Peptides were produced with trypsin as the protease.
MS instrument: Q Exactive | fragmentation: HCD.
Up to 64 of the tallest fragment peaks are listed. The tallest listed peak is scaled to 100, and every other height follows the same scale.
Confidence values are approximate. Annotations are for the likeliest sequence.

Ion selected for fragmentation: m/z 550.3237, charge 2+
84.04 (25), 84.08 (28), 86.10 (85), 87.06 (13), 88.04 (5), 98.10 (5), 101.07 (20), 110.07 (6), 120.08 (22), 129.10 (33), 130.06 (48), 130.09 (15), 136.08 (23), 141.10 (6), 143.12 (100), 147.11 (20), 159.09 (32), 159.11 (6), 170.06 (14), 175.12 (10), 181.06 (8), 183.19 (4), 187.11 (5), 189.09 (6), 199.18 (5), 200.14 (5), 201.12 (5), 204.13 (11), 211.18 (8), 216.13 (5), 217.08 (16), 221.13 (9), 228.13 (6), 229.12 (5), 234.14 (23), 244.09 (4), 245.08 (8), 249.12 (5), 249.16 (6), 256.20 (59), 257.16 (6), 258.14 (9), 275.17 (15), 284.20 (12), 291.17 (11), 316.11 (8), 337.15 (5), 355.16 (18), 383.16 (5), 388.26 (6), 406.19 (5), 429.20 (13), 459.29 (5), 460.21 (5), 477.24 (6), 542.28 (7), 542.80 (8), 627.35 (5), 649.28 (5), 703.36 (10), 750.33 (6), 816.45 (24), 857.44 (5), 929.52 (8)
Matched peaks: y1 +K at 147.11, y2 +Q at 275.17, y3 +I at 388.26, y4 +A at 459.29, y6 +DE at 703.36, y7 +I at 816.45, y8 +L at 929.52, b2 +(cam)-LL at 284.20, y1-H2O at 129.10, y1-NH3 at 130.09, y2-H2O at 257.16, y2-NH3 at 258.14, a1 at 143.12, a2 at 256.20, internal-DEA at 316.11, internal-IDEA at 429.20, immonium E-H2O at 84.04, immonium K-NH3 at 84.08, immonium L/I at 86.10, immonium D at 88.04, immonium Q at 101.07
Call: (cam)-LLIDEAIQK (85%)
Molecular formula: C49H86N12O16 | Calculated monoisotopic mass: 1098.6285 Da | Precursor error: +4.0 ppm | Intensity explained: 55% | Observed mass: 1098.633 Da | Residues whose order the peaks leave open: D4-E5